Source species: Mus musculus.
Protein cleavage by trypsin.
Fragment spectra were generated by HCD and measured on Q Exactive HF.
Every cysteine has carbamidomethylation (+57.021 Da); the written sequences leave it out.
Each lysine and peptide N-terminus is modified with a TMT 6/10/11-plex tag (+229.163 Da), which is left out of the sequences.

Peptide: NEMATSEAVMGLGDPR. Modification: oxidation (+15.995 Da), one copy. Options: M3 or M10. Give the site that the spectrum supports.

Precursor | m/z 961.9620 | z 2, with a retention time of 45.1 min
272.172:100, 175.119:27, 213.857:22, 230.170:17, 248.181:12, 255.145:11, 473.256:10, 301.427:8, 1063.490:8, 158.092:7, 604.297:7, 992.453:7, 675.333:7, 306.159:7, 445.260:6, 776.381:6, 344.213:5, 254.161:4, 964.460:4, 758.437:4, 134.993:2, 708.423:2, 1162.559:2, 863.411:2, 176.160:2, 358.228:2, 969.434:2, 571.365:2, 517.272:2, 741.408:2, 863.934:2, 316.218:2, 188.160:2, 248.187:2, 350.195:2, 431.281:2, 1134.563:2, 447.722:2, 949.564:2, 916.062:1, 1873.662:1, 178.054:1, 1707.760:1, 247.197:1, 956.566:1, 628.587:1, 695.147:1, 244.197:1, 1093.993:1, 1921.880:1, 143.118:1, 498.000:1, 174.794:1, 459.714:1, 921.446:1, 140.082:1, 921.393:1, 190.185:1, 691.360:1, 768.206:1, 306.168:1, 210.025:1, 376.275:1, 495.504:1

So it is M10: NEMATSEAVM[Oxidation]GLGDPR. On the basis of b3+ at 604.297, b7+ at 992.453 and b8+ at 1063.490, the site that fits is M10, not M3.

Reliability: 99%
Assignments: 175.119 y1+ +R, 272.172 y2+ +P, 344.213 b1+ +N, 473.256 b2+ +E, 604.297 b3+ +M, 675.333 b4+ +A, 776.381 b5+ +T, 863.411 b6+ +S, 992.453 b7+ +E, 1063.490 b8+ +A, 1162.559 b9+ +V, 158.092 y1-NH3+, 254.161 y2-H2O+, 255.145 y2-NH3+, 316.218 a1+, 445.260 a2+, 964.460 a7+, 1134.563 a9+, 230.170 tag ion